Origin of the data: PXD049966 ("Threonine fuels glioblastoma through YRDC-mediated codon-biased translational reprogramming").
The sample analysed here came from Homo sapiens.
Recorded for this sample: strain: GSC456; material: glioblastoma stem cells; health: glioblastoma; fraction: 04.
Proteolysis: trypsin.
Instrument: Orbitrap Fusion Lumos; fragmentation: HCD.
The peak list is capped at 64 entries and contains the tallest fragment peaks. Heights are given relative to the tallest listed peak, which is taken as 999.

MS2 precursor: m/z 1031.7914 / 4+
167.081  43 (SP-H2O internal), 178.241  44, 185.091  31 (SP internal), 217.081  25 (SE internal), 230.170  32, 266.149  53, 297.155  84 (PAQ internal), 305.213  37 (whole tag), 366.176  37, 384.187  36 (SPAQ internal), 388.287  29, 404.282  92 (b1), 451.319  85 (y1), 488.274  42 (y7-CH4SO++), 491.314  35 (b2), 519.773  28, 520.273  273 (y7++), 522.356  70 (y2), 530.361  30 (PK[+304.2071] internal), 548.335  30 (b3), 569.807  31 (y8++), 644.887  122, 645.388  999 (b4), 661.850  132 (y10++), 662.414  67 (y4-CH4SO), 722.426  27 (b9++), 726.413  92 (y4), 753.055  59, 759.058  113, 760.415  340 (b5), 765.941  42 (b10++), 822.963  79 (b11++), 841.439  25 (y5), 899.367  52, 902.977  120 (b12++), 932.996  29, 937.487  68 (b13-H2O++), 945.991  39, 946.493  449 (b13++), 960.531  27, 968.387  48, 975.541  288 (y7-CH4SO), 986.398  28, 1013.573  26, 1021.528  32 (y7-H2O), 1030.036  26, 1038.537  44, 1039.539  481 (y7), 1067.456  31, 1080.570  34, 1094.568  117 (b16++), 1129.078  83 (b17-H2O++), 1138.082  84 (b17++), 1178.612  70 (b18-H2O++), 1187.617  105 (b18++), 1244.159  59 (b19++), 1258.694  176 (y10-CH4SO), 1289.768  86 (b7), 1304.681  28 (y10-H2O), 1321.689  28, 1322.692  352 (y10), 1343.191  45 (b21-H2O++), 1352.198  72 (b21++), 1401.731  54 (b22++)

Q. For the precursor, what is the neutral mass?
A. 4123.136 Da, i.e. (m/z − 1.00728) × 4.

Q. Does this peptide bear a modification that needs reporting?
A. Yes. Modification(s): a TMTpro tag on the N-terminus, a TMTpro tag on K7, carbamidomethylation on C12, deamidation on N28, oxidation on M30 and a TMTpro tag on K32.

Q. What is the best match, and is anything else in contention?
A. [+304.2071]-VSGPDPK[+304.2071]PGSNC[+57.0215]SPAQSVLSEVPSVPTN[+0.9840]GM[+15.9949]AK[+304.2071] (99%)

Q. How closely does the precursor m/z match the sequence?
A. That is an error of -0.5 ppm, since the calculated m/z is 1031.7920.